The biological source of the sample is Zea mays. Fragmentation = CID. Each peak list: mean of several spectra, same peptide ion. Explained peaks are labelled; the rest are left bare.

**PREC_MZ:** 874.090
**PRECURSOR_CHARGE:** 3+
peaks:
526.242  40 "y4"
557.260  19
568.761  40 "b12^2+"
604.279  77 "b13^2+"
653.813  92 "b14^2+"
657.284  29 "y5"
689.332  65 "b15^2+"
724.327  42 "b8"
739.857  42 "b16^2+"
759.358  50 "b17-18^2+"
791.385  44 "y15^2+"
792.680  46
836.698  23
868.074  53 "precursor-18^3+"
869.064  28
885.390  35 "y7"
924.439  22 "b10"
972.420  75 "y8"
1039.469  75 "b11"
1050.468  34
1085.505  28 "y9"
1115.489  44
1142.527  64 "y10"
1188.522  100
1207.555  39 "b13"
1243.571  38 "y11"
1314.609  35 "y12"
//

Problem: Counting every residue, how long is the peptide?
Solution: The peptide has 26 residues.

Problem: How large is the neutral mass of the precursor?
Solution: Taking the proton mass 1.00728 off the m/z and then multiplying by 3 gives 2619.248 Da.

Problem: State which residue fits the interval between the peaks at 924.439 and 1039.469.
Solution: The spacing comes out at 115.030. That corresponds to aspartate (D), residue mass 115.027.

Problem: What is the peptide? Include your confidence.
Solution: {"HNISASGGLSDPAVATGISDLMYESK": "99%"}

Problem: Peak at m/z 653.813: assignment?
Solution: m/z 653.813 is b14^2+: the first 14 residues (HNISASGGLSDPAV), charge 2+.

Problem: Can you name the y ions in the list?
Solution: y4, y5, y7, y8, y9, y10, y11, y12 and y15.

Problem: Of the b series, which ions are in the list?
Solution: b8, b10, b11, b12, b13, b14, b15 and b16.